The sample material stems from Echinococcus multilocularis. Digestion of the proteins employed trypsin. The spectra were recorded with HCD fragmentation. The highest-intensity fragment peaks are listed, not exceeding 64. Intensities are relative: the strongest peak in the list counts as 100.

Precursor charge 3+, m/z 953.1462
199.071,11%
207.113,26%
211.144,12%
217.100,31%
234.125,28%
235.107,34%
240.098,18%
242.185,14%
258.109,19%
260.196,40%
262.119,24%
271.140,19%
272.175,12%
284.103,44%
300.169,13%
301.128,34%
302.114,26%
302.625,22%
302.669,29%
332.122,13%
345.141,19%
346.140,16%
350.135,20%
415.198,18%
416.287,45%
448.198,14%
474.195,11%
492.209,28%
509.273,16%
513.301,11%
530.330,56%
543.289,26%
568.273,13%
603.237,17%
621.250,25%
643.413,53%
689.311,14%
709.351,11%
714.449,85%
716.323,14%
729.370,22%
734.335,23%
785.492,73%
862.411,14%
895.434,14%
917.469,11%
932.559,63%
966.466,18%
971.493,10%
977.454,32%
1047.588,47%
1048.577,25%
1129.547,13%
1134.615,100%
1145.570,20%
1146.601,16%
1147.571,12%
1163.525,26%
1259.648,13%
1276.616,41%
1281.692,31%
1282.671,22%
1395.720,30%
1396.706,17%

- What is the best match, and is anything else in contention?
  FSEQELKDWLWNFSDFAALNGVLK
ID confidence: firm

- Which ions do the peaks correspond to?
  y11+ at 1134.62; y7+ at 714.45; y8+ at 785.49; y9+ at 932.56; y5+ at 530.33; y6+ at 643.41; y10+ at 1047.59; y4+ at 416.29; b10+ at 1276.62; y2+ at 260.20; internal WN at 301.13; b2+ at 235.11; b8+ at 977.45; b2-H2O+ at 217.10; y12+ at 1281.69; y13+ at 1395.72; internal NF-CO at 234.13; b4+ at 492.21; a2+ at 207.11; internal DW at 302.11; b9+ at 1163.53; internal LKDW at 543.29; b5+ at 621.25; internal NF at 262.12; b6+ at 734.34; internal FSD at 350.14; internal EQ at 258.11; internal NGV at 271.14; internal SEQ at 345.14; internal DWL at 415.20; internal EQ-H2O at 240.10; b5-H2O+ at 603.24; b3-H2O+ at 346.14; b13++ at 862.41; b6-H2O+ at 716.32; internal WNF at 448.20; y2-H2O+ at 242.19; internal WL at 300.17; internal FSD-H2O at 332.12; internal WL-CO at 272.18; y5-NH3+ at 513.30; b4-H2O+ at 474.20

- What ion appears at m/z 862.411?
  Ion: b13++. m/z: 862.411. Corresponds to the first 13 residues (FSEQELKDWLWNF), charge 2+.

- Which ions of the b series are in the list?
  b2, b4, b5, b6, b8, b9, b10 and b13.

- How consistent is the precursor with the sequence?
  m/z calculated: 953.1447. Resulting error: +1.6 ppm.

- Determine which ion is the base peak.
  What appears at m/z 1134.615 is y11+, namely the last 11 residues (SDFAALNGVLK), charge 1+.